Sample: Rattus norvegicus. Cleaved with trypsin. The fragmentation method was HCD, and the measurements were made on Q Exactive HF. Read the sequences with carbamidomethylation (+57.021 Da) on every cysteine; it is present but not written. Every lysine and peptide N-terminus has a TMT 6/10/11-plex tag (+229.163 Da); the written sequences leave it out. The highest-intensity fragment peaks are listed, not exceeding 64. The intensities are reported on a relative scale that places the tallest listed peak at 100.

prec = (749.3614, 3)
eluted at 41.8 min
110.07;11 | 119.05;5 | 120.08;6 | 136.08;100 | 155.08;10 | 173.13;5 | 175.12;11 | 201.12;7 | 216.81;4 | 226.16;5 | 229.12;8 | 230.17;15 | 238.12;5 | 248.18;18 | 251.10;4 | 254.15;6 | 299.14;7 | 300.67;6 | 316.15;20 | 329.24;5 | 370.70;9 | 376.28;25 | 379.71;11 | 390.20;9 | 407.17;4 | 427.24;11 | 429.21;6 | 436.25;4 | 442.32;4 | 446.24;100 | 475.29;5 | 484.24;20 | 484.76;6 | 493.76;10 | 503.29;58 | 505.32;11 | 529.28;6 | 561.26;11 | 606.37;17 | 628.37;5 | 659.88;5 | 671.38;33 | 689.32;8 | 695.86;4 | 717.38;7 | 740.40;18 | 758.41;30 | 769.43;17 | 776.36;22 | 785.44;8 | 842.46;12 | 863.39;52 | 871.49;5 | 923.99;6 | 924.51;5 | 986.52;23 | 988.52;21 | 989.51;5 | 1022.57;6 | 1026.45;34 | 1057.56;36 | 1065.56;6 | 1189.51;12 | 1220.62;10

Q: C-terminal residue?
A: Arginine, i.e. R.

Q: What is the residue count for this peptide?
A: Residue count: 18.

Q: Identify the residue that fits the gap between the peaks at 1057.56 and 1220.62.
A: Gap: 163.06 | Match: tyrosine (Y) | Residue mass: 163.06

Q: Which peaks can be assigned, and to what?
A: y(1) at 175.12 | y(4) at 446.24 | y(5) at 561.26 | y(6) at 689.32 | y(7) at 776.36 | y(8) at 863.39 | y(9) at 1026.45 | y(10) at 1189.51 | b(1) at 390.20 | b(2) at 503.29 | b(4) at 671.38 | b(5) at 758.41 | b(6) at 871.49 | b(7) at 986.52 | b(8) at 1057.56 | b(9) at 1220.62 | y(4)-NH3 at 429.21 | b(5)-H2O at 740.40 | a(2) at 475.29 | int. SL-CO at 173.13 | int. SL at 201.12 | int. LD at 229.12 | int. YS at 251.10 | int. SLD at 316.15 | int. PASLD at 484.24 | immonium Y at 136.08 | cleaved tag at 230.17

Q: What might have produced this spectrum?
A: CIPASLDAYYSSQDPSSR
Probability correct: 0.99
Alternatives: none in contention

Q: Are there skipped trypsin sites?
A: There are none.

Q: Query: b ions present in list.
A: b1, b2, b4, b5, b6, b7, b8 and b9.

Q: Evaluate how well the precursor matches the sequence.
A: Theoretical m/z 749.3581; mass error +4.4 ppm.